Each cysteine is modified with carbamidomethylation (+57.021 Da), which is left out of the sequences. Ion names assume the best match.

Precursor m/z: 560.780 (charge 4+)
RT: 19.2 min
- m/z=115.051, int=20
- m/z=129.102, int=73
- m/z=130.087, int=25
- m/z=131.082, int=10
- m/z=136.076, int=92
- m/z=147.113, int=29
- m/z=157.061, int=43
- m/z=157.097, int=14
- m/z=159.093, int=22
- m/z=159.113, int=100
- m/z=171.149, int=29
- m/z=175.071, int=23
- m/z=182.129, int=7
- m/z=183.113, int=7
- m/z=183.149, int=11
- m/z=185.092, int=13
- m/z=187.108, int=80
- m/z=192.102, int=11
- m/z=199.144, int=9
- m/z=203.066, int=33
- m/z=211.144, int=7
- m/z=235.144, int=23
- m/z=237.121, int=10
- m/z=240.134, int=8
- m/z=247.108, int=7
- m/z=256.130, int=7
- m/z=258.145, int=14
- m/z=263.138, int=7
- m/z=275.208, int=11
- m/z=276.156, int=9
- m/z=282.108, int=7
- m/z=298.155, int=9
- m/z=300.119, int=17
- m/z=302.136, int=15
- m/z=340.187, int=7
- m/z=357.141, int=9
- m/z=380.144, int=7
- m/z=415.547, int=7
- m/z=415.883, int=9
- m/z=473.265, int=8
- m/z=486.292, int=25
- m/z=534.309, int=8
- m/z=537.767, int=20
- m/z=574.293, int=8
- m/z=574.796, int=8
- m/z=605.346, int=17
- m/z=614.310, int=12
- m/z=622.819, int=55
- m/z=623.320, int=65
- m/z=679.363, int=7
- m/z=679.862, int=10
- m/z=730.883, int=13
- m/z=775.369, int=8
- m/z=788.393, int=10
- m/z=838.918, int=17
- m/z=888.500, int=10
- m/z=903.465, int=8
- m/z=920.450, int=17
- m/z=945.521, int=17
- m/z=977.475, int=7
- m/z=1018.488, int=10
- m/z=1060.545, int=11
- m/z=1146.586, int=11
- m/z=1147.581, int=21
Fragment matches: 129.102: y1-H2O; 130.087: y1-NH3; 136.076: Y immonium; 147.113: y1; 159.093: W immonium; 175.071: a2; 203.066: b2; 258.145: y2-H2O; 276.156: y2; 302.136: b3; 340.187: internal-EPL; 380.144: internal-YTD; 486.292: y4; 730.883: y11++; 775.369: y6; 788.393: y12++; 838.918: y13++; 903.465: y7; 920.450: y14++; 1018.488: y8; 1146.586: y9
Top hit: SDVVYTDWKKDKCEPLEK
Reliability: very high
Calculated monoisotopic mass: 2239.0831 Da
Bond coverage: 13 of 17
Precursor neutral mass: 2239.091 Da
Order not shown by the fragments: S1-D2, W8-K9, C13-E14, P15-L16

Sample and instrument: The material is from Homo sapiens. The sample: material: PBMC supernatant (secretome). Digestion enzyme: trypsin. Fragmentation: HCD.